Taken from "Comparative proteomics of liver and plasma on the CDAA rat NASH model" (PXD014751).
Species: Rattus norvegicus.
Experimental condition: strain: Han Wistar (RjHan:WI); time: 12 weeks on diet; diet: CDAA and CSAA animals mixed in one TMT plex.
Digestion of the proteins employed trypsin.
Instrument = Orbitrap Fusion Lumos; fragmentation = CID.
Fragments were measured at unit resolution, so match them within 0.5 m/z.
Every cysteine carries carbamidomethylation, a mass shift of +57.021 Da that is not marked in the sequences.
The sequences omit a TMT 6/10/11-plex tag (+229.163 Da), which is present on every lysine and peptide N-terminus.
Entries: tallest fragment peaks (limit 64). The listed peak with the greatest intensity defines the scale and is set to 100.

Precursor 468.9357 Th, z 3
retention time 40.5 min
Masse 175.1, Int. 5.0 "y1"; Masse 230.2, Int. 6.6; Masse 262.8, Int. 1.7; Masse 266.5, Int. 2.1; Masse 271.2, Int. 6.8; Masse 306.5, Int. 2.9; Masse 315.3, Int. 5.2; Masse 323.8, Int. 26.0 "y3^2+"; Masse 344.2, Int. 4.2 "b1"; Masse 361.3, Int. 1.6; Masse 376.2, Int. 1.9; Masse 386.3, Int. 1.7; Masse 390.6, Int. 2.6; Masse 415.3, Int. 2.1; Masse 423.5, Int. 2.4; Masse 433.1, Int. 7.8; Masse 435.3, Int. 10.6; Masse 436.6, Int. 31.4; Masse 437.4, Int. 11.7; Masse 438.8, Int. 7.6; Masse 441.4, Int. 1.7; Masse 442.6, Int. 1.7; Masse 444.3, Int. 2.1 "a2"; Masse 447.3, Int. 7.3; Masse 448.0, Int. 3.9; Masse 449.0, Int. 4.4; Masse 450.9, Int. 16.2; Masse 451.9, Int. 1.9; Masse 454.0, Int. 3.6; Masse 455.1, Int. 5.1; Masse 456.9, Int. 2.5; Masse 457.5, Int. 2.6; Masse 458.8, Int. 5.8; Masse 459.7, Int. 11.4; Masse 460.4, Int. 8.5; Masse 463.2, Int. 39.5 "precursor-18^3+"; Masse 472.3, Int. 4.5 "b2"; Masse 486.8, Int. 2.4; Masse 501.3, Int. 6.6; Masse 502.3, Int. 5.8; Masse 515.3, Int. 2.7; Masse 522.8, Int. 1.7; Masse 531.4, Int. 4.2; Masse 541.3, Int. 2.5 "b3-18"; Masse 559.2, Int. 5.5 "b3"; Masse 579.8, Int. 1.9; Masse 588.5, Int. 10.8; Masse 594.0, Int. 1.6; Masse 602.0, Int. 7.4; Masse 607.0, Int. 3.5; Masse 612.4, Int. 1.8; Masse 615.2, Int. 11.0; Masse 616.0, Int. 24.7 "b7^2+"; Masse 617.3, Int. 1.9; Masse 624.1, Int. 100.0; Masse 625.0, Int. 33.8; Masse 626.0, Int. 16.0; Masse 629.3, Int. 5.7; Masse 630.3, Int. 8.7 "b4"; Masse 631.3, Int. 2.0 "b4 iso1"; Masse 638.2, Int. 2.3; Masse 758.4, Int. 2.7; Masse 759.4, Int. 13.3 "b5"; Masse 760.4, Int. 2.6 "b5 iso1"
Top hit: NQSAENKR, very strong, 99%
PTMs: only the fixed ones; Theoretical neutral mass: 1403.7887 Da; Error: -2.4 ppm; Backbone bonds with an ion: 6 of 7; Order not shown by the fragments: N6-K7